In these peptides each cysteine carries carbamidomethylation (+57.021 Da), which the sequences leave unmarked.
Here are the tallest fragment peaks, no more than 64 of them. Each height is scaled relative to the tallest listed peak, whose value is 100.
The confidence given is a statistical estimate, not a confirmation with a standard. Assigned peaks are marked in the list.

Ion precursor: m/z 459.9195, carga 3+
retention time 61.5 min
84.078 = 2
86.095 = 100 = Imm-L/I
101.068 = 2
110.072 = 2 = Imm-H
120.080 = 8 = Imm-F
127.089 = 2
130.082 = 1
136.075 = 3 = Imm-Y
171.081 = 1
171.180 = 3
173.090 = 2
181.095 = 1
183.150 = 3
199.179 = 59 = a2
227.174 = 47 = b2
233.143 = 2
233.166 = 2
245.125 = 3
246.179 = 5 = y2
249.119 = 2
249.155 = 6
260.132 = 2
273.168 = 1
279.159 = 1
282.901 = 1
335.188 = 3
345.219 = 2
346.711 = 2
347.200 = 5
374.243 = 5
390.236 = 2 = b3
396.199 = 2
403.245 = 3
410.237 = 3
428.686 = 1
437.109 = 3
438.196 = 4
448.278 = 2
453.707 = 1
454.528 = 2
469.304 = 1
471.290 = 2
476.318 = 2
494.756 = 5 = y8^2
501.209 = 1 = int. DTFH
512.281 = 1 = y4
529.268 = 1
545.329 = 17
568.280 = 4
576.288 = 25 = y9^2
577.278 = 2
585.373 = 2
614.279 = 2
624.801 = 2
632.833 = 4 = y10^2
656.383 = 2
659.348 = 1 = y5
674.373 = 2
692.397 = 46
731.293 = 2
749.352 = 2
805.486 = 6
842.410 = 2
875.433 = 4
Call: LLYLDTFHEVK
Assignment confidence: very strong, 99%
Monoisotopic mass: 1376.7340 Da | Precursor mass error: +1.9 ppm | Share of listed intensity explained: 60% | Bonds covered: 6 of 10 | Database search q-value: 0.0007 | Observed mass: 1376.737 Da

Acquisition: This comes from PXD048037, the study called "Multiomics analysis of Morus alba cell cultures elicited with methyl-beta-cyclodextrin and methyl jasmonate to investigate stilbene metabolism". This sample is of Morus alba origin. Experimental condition: material: suspension culture cells; extract: total protein, phenol extraction, tryptic digest; time: 72 h. Proteins were cut into peptides with trypsin. Instrument and fragmentation method: 6550 iFunnel Q-TOF LC/MS, CID.